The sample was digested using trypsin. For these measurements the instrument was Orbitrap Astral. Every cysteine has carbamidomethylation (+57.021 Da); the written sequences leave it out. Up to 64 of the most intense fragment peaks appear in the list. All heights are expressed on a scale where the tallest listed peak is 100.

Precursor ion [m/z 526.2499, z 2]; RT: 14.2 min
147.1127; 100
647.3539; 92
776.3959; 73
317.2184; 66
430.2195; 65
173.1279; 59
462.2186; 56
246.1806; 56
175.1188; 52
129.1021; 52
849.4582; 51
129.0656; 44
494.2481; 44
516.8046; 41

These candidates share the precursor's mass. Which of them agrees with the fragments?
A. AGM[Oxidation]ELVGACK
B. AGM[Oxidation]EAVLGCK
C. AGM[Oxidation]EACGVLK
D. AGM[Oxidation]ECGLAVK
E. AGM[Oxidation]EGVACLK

D, AGM[Oxidation]ECGLAVK.

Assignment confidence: 99%
Interpreted peaks: b2+ at 129.0656, y1-H2O+ at 129.1021, y1+ at 147.1127, y2+ at 246.1806, y3+ at 317.2184, y8-CH4SO++ at 430.2195, y8++ at 462.2186, prec-CH4SO++ at 494.2481, y6+ at 647.3539, y7+ at 776.3959